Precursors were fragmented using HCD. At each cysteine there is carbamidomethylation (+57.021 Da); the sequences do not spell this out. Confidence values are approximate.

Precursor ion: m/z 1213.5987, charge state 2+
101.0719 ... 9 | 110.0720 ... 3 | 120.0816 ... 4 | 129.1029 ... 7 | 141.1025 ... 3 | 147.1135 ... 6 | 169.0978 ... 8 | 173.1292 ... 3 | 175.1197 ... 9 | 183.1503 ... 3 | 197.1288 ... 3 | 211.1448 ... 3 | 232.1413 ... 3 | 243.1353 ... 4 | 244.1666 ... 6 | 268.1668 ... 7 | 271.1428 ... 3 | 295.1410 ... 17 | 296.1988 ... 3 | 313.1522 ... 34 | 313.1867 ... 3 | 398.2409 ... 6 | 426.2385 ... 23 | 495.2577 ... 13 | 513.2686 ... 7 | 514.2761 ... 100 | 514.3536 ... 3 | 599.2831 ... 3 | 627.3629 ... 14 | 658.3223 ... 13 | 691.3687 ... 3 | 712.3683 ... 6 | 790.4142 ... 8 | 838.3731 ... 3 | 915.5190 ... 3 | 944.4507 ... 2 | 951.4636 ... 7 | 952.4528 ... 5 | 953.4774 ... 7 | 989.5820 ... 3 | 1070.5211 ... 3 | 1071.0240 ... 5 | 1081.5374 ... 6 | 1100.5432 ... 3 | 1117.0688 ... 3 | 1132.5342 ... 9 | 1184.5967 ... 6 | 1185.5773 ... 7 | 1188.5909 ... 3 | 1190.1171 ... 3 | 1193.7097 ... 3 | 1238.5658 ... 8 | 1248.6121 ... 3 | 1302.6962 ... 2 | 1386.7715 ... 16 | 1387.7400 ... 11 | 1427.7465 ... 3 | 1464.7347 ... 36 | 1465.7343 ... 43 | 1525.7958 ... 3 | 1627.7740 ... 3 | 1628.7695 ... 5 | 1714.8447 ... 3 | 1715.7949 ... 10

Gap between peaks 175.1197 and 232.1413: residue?
The spacing of 57.0216 matches glycine (G), whose residue mass is 57.0215.

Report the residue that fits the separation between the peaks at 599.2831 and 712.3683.
Delta = 113.0852; match: leucine or isoleucine (L/I) (residue mass 113.0841).

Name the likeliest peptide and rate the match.
[+42.0106]-MIPSQISYPASQGAYYIPGQGR (99%)

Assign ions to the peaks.
y1 175.1197 | y2 232.1413 | y5 514.2761 | y6 627.3629 | y7 790.4142 | y8 953.4774 | y10 1081.5374 | y14 1464.7347 | y15 1627.7740 | y16 1714.8447 | y20++ 1070.5211 | b5 599.2831 | b6 712.3683 | b8-H2O 944.4507 | int. IPG 268.1668 | int. PSQ-H2O 295.1410 | int. PSQ 313.1522 | int. PSQIS 513.2686 | imm(Q) 101.0719 | y20++ M+1 1071.0240 | y14 M+1 1465.7343 | y15 M+1 1628.7695